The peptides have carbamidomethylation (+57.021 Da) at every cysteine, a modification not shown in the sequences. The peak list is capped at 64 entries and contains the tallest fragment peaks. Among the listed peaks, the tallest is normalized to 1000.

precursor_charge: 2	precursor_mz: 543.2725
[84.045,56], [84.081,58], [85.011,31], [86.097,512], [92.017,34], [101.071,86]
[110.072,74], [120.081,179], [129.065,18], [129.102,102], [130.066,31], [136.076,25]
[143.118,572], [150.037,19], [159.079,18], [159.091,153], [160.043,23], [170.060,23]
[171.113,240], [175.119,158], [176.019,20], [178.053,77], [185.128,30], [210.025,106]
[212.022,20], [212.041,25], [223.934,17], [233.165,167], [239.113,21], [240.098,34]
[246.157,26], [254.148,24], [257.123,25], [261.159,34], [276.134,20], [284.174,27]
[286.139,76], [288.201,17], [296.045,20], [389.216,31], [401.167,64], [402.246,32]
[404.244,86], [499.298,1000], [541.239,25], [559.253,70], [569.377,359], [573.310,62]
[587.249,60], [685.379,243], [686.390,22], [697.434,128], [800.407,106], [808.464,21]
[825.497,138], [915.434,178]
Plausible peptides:
1. GLDDWPGVAR [99%]
Formula: C48H72N14O15; Error: +0.3 ppm; Share of listed intensity explained: 60%; Bond coverage: 7 of 9; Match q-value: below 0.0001; From protein: Hemin import ATP-binding protein HmuV (hmuV, O68877)
Interpreted peaks: 175.119 y1 +R; 246.157 y2 +A; 402.246 y4 +GV; 499.298 y5 +P; 685.379 y6 +W; 800.407 y7 +D; 915.434 y8 +D; 171.113 b2 +GL; 286.139 b3 +D; 401.167 b4 +D; 587.249 b5 +W; 143.118 a2; 559.253 a5; 254.148 int. PGV; 86.097 imm(L/I); 159.091 imm(W)
Likely also present: LFQQPALLR, charge 2, m/z 543.33; its peaks: 261.159 b2; 288.201 y2; 389.216 b3; 569.377 y5; 697.434 y6; 825.497 y7

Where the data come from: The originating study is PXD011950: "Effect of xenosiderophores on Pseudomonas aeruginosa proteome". The sample analysed here came from Pseudomonas aeruginosa PAO1. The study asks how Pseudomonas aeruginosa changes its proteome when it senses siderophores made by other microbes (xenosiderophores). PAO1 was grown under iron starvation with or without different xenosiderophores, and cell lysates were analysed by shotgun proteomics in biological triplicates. Experimental condition: strain: PAO1; material: cell lysate; medium: iron-starvation medium. Digest: trypsin. Instrument of acquisition: Q Exactive.